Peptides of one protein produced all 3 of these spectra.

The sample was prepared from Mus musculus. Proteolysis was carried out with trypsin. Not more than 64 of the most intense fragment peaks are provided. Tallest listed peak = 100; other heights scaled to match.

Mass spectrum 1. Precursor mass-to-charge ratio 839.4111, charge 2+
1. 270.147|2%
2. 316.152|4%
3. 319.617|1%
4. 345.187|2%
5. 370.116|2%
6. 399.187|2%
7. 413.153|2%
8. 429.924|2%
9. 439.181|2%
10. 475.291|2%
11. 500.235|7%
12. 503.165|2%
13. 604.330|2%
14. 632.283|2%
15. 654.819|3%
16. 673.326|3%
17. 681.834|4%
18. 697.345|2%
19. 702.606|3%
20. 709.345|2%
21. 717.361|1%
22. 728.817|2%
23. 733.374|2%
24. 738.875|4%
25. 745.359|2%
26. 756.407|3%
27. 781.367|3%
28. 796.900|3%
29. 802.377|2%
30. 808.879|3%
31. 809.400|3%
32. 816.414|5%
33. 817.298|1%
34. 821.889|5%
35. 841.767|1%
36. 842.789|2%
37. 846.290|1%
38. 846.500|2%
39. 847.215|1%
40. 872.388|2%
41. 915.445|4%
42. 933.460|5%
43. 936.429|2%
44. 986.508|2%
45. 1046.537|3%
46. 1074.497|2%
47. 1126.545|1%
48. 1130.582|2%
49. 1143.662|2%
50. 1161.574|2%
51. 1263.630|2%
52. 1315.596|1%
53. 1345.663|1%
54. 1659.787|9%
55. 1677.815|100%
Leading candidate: SDLTTNLAEEEEKAK 99%
What each peak is: 316.15 is b3 | 399.19 is b4-H2O | 475.29 is y4 | 500.24 is b5-H2O | 604.33 is y5 | 632.28 is b6 | 673.33 is y12-NH3^2 | 681.83 is y12^2 | 733.37 is y6 | 745.36 is b7 | 816.41 is b8 | 915.45 is y8-H2O | 933.46 is y8 | 1046.54 is y9 | 1074.50 is b10 | 1345.66 is y12-NH3 | 1677.82 is prec

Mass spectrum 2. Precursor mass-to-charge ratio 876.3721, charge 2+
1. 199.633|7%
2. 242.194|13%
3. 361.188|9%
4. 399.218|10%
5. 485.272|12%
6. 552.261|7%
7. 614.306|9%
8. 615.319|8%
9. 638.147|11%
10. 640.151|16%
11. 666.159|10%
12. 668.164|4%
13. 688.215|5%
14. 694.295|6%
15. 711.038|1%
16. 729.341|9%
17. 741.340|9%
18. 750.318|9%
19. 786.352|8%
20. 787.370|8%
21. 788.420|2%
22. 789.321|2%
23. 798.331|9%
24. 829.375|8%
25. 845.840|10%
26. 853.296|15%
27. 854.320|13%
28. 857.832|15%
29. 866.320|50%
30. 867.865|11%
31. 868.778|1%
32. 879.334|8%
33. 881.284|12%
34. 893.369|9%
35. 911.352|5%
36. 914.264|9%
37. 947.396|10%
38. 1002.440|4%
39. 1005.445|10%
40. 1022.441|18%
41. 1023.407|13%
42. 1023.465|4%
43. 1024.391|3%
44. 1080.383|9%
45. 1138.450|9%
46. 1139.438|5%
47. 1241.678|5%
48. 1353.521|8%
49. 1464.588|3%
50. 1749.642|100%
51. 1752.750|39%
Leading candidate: (+57.02)-VIENTDGSEEEMDAR 90%
What each peak is: 361.19 is y3 | 399.22 is b3 | 614.31 is b5 | 729.34 is b6 | 750.32 is y6 | 786.35 is b7 | 789.32 is y14-H2O^2 | 798.33 is y14^2 | 867.87 is prec-NH3^2 | 879.33 is y7 | 1002.44 is b9 | 1023.41 is y9 | 1138.45 is y10 | 1353.52 is y12

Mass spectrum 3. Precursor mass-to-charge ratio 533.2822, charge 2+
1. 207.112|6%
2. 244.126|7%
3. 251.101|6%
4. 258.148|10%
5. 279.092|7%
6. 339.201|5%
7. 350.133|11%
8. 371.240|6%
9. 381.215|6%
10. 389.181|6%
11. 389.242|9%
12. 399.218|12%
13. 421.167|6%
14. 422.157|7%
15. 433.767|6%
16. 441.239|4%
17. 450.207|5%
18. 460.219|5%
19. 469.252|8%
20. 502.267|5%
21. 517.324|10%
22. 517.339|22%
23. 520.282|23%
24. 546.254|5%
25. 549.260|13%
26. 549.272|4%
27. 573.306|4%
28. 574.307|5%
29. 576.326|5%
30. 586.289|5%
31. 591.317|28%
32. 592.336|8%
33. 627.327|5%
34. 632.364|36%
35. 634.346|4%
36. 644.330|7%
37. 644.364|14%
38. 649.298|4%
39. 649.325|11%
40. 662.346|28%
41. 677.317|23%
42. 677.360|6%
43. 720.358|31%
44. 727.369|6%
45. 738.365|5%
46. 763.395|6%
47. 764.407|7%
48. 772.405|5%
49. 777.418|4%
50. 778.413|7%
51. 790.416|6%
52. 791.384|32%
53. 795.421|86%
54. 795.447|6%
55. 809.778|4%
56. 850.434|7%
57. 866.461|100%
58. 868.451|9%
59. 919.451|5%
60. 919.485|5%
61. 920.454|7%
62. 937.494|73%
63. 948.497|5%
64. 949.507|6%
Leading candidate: (+57.02)-AAAYDKLEK 85%
What each peak is: 258.15 is y2-H2O | 350.13 is int AYD | 389.24 is y3 | 469.25 is y8^2 | 517.34 is y4 | 632.36 is y5 | 677.32 is b6 | 772.41 is b7-H2O | 777.42 is y6-H2O | 778.41 is y6-NH3 | 790.42 is b7 | 795.42 is y6 | 866.46 is y7 | 919.45 is b8 | 919.49 is y8-H2O | 937.49 is y8

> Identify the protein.
Myosin-11 (Myh11, O08638).